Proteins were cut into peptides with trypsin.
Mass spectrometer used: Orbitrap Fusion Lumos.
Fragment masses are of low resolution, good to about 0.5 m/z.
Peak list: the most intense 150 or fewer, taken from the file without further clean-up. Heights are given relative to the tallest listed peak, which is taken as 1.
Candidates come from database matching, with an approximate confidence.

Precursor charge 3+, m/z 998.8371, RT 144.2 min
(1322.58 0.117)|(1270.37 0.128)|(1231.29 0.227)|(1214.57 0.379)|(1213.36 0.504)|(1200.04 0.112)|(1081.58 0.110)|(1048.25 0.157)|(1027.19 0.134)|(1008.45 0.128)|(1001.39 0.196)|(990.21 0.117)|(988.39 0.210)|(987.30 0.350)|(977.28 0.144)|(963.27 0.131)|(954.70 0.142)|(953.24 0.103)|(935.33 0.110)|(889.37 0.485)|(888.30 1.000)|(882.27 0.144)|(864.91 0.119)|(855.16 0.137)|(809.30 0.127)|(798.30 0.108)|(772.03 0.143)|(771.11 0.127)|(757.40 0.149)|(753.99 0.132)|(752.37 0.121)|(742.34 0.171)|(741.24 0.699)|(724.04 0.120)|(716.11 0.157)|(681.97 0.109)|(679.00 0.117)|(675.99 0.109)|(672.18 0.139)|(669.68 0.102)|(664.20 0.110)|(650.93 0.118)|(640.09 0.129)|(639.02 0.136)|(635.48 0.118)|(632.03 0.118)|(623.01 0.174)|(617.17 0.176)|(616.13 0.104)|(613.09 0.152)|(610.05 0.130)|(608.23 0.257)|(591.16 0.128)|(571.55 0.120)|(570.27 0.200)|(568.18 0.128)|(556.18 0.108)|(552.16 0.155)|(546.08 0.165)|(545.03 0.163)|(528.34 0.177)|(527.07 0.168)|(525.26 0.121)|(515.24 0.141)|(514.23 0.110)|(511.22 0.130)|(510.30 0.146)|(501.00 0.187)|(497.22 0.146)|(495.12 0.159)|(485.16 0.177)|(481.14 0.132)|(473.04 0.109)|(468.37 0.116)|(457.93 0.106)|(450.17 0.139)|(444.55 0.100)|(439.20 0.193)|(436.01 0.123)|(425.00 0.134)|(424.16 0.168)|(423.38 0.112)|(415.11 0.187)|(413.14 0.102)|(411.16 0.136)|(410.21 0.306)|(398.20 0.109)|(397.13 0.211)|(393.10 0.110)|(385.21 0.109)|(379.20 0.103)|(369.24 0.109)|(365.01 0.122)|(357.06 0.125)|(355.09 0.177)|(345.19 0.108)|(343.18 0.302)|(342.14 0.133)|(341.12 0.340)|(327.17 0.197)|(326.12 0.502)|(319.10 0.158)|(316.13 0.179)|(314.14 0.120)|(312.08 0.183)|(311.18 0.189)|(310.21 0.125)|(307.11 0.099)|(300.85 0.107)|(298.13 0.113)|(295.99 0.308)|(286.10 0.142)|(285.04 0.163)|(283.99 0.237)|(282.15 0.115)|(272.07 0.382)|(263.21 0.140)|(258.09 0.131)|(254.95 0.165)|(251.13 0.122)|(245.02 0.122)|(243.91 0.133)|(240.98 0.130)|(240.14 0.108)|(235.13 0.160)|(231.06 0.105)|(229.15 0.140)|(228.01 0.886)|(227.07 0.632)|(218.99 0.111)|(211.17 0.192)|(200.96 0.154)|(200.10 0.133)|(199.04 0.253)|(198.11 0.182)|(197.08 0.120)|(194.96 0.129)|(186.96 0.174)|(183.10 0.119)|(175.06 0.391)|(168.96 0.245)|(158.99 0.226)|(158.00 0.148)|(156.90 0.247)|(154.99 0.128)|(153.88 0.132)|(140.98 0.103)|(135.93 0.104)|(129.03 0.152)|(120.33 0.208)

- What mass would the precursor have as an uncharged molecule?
  With 1.00728 as the proton mass, (m/z − 1.00728) × 3 = 2993.489 Da.

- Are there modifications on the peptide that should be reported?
  None.

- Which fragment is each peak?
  {"175.06": "y1 +R", "272.07": "y2 +P", "343.18": "y3 +A", "570.27": "y5 +LN", "741.24": "y7 +GN", "888.30": "y8 +F", "987.30": "y9 +V", "228.01": "b2 +VQ", "341.12": "b3 +I", "326.12": "y3-NH3", "410.21": "b4-H2O", "1213.36": "b24++ or y11", "742.34": "y7 M+1", "988.39": "y9 M+1"}

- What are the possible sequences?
  * VQISLSQGSAVFDFSGTGPEVFGNLNAPR, confident

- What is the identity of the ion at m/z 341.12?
  The signal at m/z 341.12 is annotated b3: the first 3 residues (VQI), charge 1+.

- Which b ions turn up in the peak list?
  b2 and b3.

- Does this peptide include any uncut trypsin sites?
  No, none.

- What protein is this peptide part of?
  5-oxoprolinase (OPLAH, O14841), residues 1000 to 1028.